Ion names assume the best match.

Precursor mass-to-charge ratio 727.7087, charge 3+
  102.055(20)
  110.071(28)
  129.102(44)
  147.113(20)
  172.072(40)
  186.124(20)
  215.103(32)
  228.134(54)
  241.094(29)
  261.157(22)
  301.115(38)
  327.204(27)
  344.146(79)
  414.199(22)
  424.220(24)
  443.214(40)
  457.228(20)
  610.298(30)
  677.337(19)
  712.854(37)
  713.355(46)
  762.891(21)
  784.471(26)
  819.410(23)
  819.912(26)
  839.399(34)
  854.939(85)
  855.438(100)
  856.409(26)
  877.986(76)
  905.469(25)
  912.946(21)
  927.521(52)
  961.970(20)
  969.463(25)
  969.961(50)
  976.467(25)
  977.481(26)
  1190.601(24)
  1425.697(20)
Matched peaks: 855.438 -> y13^2+ isotope, 854.939 -> y13^2+, 129.102 -> y1-H2O, 172.072 -> b2, 610.298 -> y4, 241.094 -> b3-H2O, 905.469 -> y14^2+, 424.220 -> y3, 261.157 -> y2, 147.113 -> y1, 102.055 -> Imm-E
Leading candidate: NGSLTPEFKQELQVWYNK
Chance of being right: 90%
Chemical formula: C100H149N25O30 | Monoisotopic mass: 2180.0902 Da | Precursor error: +6.4 ppm | Bond coverage: 7 of 17 | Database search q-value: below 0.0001 | Source protein: Thioredoxin family protein (Celly_0898, F0RDI2) | Organism: Cellulophaga lytica | Neutral mass: 2180.104 Da | Stretches of unproven order: N1-G2, S3-L4, P6-V14

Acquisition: The study covers Cellulophaga lytica and Pseudosulfitobacter pseudonitzschiae. The sample: material: cells from agar colonies; medium: RMAR agar (1.2% agar). Digested with trypsin. The instrument in this experiment was Orbitrap Exploris 480; ions were fragmented by HCD.